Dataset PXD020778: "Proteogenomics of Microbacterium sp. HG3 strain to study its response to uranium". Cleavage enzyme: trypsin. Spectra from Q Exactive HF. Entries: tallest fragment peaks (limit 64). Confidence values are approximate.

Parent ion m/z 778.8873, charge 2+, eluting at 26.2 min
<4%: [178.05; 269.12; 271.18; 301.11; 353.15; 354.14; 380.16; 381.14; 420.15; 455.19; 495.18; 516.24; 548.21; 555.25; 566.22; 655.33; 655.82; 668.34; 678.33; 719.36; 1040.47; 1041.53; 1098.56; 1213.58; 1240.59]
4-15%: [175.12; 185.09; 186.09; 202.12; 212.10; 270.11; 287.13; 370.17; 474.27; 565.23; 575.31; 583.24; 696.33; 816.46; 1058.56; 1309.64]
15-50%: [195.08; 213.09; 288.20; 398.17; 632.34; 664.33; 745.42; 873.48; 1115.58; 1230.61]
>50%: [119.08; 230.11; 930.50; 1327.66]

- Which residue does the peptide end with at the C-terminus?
  It is arginine (R).

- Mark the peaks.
  175.12,y1
288.20,y2
474.27,y4
575.31,y5
632.34,y6
745.42,y7
816.46,y8
873.48,y9
930.50,y10
1058.56,y11
1115.58,y12
1230.61,y13
1327.66,y14
664.33,y14²⁺
230.11,b2
271.18,y2-NH3
1041.53,y11-NH3
1098.56,y12-NH3
1213.58,y13-NH3
1309.64,y14-H2O
655.33,y14-H2O²⁺
655.82,y14-NH3²⁺
719.36,y15-H2O²⁺
212.10,b2-H2O
213.09,b2-NH3
202.12,a2
186.09,int(GQ)
270.11,int(PDG)
301.11,int(DGQ)
398.17,int(QPDG)
455.19,int(PDGQG)

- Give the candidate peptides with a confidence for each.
  TQPDGQGGAIGTGELR
Conf.: confident
Alternatives: n/a

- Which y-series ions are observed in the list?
  y1, y2, y4, y5, y6, y7, y8, y9, y10, y11, y12, y13 and y14.

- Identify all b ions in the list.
  b2.

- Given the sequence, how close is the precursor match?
  +0.6 ppm, based on a calculated m/z of 778.8868.

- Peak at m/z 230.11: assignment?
  m/z 230.11, ion b2, the first 2 residues (TQ), charge 1+.